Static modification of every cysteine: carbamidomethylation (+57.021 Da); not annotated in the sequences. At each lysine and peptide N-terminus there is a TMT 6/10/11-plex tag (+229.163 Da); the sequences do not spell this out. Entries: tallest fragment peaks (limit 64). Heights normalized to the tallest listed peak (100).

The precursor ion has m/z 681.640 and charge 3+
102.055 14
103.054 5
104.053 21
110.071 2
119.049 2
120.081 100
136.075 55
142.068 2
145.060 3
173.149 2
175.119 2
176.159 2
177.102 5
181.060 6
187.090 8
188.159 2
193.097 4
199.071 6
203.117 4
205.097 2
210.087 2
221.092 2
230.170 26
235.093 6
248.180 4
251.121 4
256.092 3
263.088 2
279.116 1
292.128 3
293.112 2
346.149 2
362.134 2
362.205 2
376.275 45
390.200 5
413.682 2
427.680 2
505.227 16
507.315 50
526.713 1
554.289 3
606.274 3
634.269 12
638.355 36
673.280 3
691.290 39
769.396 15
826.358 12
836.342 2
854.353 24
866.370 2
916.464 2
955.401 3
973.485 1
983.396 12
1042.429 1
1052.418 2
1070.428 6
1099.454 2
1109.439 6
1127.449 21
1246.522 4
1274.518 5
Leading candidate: CDEGYESGFMMMK, probability 0.99
Chemical formula: C81[13C]8H137N17[15N]2O27S4 | Theoretical neutral mass: 2041.9023 Da | Share of listed intensity explained: 90% | Bond coverage: 12 of 12 | Protein's organism: Mus musculus | Precursor neutral mass: 2041.898 Da
Peak identities:
mz,ion
376.275,y1+
507.315,y2+
638.355,y3+
769.396,y4+
916.464,y5+
973.485,y6+
390.200,b1+
505.227,b2+
634.269,b3+
691.290,b4+
854.353,b5+
983.396,b6+
1070.428,b7+
1127.449,b8+
1274.518,b9+
673.280,b4-H2O+
836.342,b5-H2O+
1052.418,b7-H2O+
1109.439,b8-H2O+
362.205,a1+
606.274,a3+
826.358,a5+
955.401,a6+
1042.429,a7+
1099.454,a8+
1246.522,a9+
145.060,internal SG
177.102,internal GF-CO
193.097,internal GY-CO
205.097,internal GF
221.092,internal GY
235.093,internal MM-CO
251.121,internal FM-CO
263.088,internal MM
279.116,internal FM
292.128,internal SGF
293.112,internal YE
102.055,Imm-E
104.053,Imm-M
120.081,Imm-F
136.075,Imm-Y
230.170,intact tag

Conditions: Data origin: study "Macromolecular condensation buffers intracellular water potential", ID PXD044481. The biological material was derived from Mus musculus. Conditions of this sample: material: primary lung fibroblasts; tmt channels: control, hypoosmotic, hyperosmotic, low temperature, high temperature (duplicates) mixed in one run. Digestion enzyme: trypsin. Fragmentation was carried out by HCD, with Q Exactive as the instrument.